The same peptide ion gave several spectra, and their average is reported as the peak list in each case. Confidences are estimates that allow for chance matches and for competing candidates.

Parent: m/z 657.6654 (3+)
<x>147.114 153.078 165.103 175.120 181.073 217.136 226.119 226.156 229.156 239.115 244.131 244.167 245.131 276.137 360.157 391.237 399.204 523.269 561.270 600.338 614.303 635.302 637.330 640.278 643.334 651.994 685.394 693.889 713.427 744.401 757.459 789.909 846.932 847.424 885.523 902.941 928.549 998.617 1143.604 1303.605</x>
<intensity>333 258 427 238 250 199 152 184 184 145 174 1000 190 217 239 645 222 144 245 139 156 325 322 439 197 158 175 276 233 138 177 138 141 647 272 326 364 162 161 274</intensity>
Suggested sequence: (carb)-HTSDTPFDVSKLNELPK (secure)
PTMs: carbamylation on the N-terminus; Elemental formula: C86H135N23O30; Calculated monoisotopic mass: 1969.9745 Da; Matched intensity: 32%; Bond coverage: 7 of 16
Peak labels:
244.167  y2
928.549  y8
147.114  y1
693.889  y12++
153.078  a1
181.073  b1
360.157  int. PFD
713.427  y6
226.156  y2-H2O
651.994  parent-NH3+++
600.338  y5

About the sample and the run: The sample was sourced from Escherichia coli. MS2 fragmentation method: HCD.